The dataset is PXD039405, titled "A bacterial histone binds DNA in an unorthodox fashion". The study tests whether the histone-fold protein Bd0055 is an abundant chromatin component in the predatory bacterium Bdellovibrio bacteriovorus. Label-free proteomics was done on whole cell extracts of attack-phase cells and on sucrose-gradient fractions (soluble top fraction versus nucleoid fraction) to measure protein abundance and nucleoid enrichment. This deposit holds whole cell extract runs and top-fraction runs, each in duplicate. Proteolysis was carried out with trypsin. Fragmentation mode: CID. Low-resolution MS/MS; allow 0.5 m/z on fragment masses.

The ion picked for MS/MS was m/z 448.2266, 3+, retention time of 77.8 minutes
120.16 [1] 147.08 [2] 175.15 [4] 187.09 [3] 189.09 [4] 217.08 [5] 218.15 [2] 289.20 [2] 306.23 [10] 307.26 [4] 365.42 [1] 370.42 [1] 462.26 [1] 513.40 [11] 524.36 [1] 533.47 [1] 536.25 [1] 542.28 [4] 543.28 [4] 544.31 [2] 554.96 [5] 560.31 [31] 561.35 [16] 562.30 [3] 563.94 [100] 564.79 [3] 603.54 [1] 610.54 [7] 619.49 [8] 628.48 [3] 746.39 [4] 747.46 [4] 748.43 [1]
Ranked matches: {"SETGREFEFIK": "98%"}
Modifications: none; Monoisotopic mass: 1341.6565 Da; Precursor error: +1.1 ppm; Matched intensity: 55%; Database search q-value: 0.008; Species: Bdellovibrio bacteriovorus; Residues the ladder does not order: G4-F9, I10-K11
Peak labels:
563.94,y9++
513.40,y8++
619.49,y10-H2O++
554.96,y9-H2O++
217.08,b2
542.28,b9++
189.09,a2
628.48,y10++